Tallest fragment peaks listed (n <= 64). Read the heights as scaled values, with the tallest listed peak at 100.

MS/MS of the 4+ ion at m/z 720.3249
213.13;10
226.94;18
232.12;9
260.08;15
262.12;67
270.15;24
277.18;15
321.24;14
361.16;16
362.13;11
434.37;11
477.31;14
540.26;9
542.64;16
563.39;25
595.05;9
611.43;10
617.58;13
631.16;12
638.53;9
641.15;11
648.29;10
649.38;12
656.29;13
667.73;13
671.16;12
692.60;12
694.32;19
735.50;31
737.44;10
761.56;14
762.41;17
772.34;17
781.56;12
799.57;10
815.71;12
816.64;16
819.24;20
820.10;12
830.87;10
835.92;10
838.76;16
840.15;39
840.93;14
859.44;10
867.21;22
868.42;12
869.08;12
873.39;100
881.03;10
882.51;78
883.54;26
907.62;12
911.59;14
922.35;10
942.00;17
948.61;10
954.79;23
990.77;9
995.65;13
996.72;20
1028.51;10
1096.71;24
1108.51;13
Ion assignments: 262.12 is b2; 321.24 is y2; 361.16 is b3; 434.37 is y3; 563.39 is y4; 595.05 is b11++ or b16+++; 735.50 is y6; 781.56 is y13++; 840.15 is y22+++; 873.39 is y23+++; 882.51 is y7; 883.54 is y7 isotope; 954.79 is y16++; 995.65 is y8; 1028.51 is b10; 1096.71 is y9
Best hit: TC(+57.02)VADESHAGC(+57.02)EKSLHTLFGDELC(+71.04)K
Posterior probability: 90%
Intensity explained: 44%; Bond coverage: 12 of 24; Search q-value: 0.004; Source protein: Albumin (ALB, P02769); Location: 76-100; Organism: Bos taurus; Stretches of unproven order: T1-C2, A4-A9, C11-E12, K13-H16, G20-D21, C24-K25

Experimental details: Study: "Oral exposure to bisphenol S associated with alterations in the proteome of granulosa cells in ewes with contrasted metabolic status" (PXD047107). The sample derives from Ovis aries. Granulosa cells lysed in SDS buffer; 50 µg protein run on SDS-PAGE, cut into 4 strips, in-gel reduced, alkylated, trypsin digested, C18 cleaned; nanoLC (C18, 90 min gradient) on LTQ Orbitrap Velos Pro, positive DDA top-20 CID. Sample conditions: strain: Ile-de-France; material: granulosa cells from preovulatory follicles; fraction: gel band 2. Cleaved with trypsin. Acquisition was done on LTQ Orbitrap Velos. MS2 resolution: low (0.5 m/z tolerance).